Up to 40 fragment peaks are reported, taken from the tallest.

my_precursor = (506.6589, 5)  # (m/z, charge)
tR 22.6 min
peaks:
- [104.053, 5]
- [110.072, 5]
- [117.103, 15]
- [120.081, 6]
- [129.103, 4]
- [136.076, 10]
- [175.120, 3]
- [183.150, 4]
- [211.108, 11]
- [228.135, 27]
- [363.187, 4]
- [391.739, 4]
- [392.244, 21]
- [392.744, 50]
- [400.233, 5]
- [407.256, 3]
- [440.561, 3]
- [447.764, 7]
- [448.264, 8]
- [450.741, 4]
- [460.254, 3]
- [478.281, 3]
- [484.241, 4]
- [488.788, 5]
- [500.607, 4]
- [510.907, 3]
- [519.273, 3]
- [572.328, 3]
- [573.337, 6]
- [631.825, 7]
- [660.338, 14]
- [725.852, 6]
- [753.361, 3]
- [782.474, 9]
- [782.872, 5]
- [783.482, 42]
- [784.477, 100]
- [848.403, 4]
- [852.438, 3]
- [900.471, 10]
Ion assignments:
175.120 → y1 +R
478.281 → y4 +GVF
900.471 → y8
450.741 → y8(2+)
519.273 → y9(2+) +H
631.825 → y11(2+) +PQ
660.338 → y12(2+) +G
440.561 → y12(3+)
725.852 → y13(2+) +M
484.241 → y13(3+)
782.872 → y14(2+) +N
753.361 → b6
852.438 → b7 +V
104.053 → imm(M)
110.072 → imm(H)
120.081 → imm(F)
136.076 → imm(Y)
Leading candidate: MKTQTYVLNMGPQHPSTHGVFR - 90%
Chemical formula: C111H173N33O31S2 | Calculated mass: 2528.2417 Da | Precursor mass error: +6.5 ppm | Backbone bonds with an ion: 10 of 21 | Observed mass: 2528.258 Da | Residues whose order the peaks leave open: M1-Y6, P12-Q13, P15-H18, G19-F21

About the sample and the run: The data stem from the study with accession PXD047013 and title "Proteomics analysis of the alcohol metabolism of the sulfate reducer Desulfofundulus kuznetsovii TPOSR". Taxonomy: Desulfofundulus sp. TPOSR. Sample conditions: strain: TPOSR (DSM 110707); genome: GCF_011393055.1; material: cells; treatment: lactate (20 mM) as electron donor; time: mid-exponential phase. Protease: trypsin. Instrument: Orbitrap Exploris 480 (fragmentation by HCD).